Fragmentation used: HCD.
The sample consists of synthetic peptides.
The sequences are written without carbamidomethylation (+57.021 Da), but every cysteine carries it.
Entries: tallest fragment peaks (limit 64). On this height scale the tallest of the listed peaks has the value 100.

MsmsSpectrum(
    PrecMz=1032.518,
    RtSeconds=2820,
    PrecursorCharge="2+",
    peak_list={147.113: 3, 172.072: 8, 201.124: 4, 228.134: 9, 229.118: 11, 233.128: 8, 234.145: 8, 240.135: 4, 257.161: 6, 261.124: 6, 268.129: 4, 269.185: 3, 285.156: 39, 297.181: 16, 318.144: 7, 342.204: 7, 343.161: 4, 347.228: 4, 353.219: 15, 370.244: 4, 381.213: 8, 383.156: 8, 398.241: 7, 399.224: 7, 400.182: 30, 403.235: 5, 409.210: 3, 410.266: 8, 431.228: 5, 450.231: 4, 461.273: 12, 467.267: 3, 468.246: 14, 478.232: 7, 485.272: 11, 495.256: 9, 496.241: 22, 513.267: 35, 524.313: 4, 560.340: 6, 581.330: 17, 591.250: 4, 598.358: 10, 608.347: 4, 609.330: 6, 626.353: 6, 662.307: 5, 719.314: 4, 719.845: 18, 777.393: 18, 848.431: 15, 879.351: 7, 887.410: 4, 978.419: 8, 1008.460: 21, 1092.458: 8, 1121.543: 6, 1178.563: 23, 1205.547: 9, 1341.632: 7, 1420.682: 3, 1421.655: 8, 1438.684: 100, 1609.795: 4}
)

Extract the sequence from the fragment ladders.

Charge 2+ and m/z 1032.518 put the neutral mass of the precursor at 2063.021 Da.

Reading from the C-terminal end, the y series starts at water plus a proton (19.018):
y1 147.113: +128.095 = K
y2 234.145: +87.032 = S
y3 347.228: +113.083 = L/I
y4 461.273: +114.045 = N
y5 560.340: +99.067 = V
y7 777.393: +217.053 = a gap that fits C(+57.02) + G (order open)
y8 848.431: +71.038 = A
y9 1008.460: +160.029 = C(+57.02)
y10 1121.543: +113.083 = L/I
y11 1178.563: +57.020 = G
y12 1341.632: +163.069 = Y
y13 1438.684: +97.052 = P
From the final y ion to the whole peptide (MH+): 625.34 = residues left unassigned

The b ladder begins at 1.007 (a proton) and is read from the N-terminus:
b2 229.118: +228.111 = a gap that fits D + L/I, or E + V, or M + P (order open)
b3 342.204: +113.086 = L/I
b5 513.267: +171.063 = a gap that fits G + N (order open)
b6 626.353: +113.086 = L/I

That gives (228.111 Da)L(171.063 Da)LPYGLCA(217.053 Da)VNLSK; these steps do not settle the rest. I and L are not distinguished.

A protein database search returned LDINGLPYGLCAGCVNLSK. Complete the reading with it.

228.111 Da is LD, whose residues add up to 228.111.
171.063 Da is NG, whose residues add up to 171.064.
217.053 Da is GC[+57.0215], whose residues add up to 217.052.
Its calculated mass is 2063.018 Da, and the precursor gives 2063.021.

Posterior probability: 0.95
Assignments:
| m/z | ion |
|---|---|
| 147.113 | y1 |
| 172.072 | internal-NG |
| 201.124 | a2 |
| 228.134 | internal-IN |
| 229.118 | b2 |
| 233.128 | internal-PY-CO |
| 234.145 | y2 |
| 261.124 | internal-PY |
| 285.156 | internal-ING |
| 318.144 | internal-PYG |
| 342.204 | b3 |
| 343.161 | internal-DIN |
| 347.228 | y3 |
| 398.241 | internal-INGL |
| 400.182 | internal-DING |
| 431.228 | internal-GLPY |
| 461.273 | y4 |
| 485.272 | a5 |
| 495.256 | b5-H2O |
| 496.241 | b5-NH3 |
| 513.267 | b5 |
| 560.340 | y5 |
| 598.358 | a6 |
| 608.347 | b6-H2O |
| 609.330 | b6-NH3 |
| 626.353 | b6 |
| 662.307 | y12-H2O++ |
| 719.845 | y13++ |
| 777.393 | y7 |
| 848.431 | y8 |
| 1008.460 | y9 |
| 1121.543 | y10 |
| 1178.563 | y11 |
| 1341.632 | y12 |
| 1420.682 | y13-H2O |
| 1421.655 | y13-NH3 |
| 1438.684 | y13 |